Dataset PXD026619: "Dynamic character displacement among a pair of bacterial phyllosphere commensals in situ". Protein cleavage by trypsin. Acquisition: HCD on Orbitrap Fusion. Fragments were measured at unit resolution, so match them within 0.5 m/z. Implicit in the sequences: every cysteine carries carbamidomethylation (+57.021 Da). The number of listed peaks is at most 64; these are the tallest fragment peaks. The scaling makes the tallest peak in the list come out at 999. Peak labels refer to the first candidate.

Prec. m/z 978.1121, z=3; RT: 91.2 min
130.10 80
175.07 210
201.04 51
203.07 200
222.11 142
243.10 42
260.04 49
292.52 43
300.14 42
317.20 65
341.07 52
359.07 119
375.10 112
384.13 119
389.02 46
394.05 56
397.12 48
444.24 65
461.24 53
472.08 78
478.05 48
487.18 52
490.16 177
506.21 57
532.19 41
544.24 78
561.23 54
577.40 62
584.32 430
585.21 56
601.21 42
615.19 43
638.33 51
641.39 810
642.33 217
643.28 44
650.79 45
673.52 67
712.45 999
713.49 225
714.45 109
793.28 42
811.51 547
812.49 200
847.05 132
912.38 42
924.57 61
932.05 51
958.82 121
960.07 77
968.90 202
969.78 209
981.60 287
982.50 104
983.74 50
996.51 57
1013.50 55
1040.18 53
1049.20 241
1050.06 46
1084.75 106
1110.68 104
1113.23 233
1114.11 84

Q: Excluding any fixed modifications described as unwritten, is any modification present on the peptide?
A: No reportable modification.

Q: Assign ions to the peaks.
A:
317.20 → y(3) +AAR
487.18 → y(5) +GI
584.32 → y(6) +P
641.39 → y(7) +G
712.45 → y(8) +A
811.51 → y(9) +V
924.57 → y(10) +L
981.60 → y(11) +G
1110.68 → y(12) +E
847.05 → y(17)²⁺
968.90 → y(19)²⁺ +PF
1049.20 → y(20)²⁺ +C
1084.75 → y(21)²⁺ +A
1113.23 → y(22)²⁺ +G
203.07 → b(2) +MA
260.04 → b(3) +G
375.10 → b(4) +D
490.16 → b(5) +D
300.14 → y(3)-NH3
472.08 → b(5)-H2O
175.07 → y(1) or a(2)
585.21 → y(6) M+1
642.33 → y(7) M+1
713.49 → y(8) M+1
812.49 → y(9) M+1
982.50 → y(11) M+1

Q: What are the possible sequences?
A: MAGDDFAGACPFHGDCLEGLVAGPGIAAR
Confidence: 99%

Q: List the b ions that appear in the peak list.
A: b2, b3, b4 and b5.

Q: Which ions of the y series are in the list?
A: y3, y5, y6, y7, y8, y9, y10, y11, y12, y17, y19, y20, y21 and y22.

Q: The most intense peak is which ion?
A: m/z 712.45 corresponds to y(8), i.e. the last 8 residues (AGPGIAAR), charge 1+.

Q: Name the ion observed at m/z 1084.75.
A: The peak at m/z 1084.75 is y(21)²⁺: the last 21 residues (ACPFHGDCLEGLVAGPGIAAR), charge 2+.